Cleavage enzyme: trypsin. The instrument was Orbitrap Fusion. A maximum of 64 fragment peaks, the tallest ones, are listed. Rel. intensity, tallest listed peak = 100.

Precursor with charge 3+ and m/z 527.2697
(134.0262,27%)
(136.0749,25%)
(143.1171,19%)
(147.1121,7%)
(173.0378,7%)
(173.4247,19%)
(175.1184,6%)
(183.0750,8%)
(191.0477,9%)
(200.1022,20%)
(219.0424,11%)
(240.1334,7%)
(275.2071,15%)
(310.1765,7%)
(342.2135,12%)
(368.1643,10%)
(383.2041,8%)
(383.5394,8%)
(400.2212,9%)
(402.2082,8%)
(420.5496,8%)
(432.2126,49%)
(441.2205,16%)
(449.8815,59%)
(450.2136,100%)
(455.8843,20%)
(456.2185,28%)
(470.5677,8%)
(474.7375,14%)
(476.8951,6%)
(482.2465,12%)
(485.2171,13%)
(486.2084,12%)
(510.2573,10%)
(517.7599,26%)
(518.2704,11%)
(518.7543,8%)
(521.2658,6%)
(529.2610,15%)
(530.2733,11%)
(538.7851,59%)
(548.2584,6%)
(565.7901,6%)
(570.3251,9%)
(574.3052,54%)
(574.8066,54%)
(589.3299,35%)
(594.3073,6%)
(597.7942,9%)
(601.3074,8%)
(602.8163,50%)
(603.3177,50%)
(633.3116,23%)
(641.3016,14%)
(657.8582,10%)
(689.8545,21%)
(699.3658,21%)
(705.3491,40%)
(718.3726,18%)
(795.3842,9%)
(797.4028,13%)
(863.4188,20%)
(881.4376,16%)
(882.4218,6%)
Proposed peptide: AVKEAAEYEAQDKK (confidence 99%)
Modified residues: none
Monoisotopic mass: 1578.7890 Da
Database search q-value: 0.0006
Observed mass: 1578.787 Da
Residues whose order the peaks leave open: A1-V2, E4-A6, A10-D12
Peak annotations: 147.1121 (y1), 275.2071 (y2), 589.3299 (y5), 718.3726 (y6), 881.4376 (y7), 441.2205 (y7²⁺), 641.3016 (y11²⁺), 705.3491 (y12²⁺), 470.5677 (y12³⁺), 570.3251 (b6), 699.3658 (b7), 863.4188 (y7-H2O), 432.2126 (y7-H2O²⁺), 143.1171 (a2), 521.2658 (parent-H2O³⁺), 400.2212 (KEAA internal), 136.0749 (imm. Y)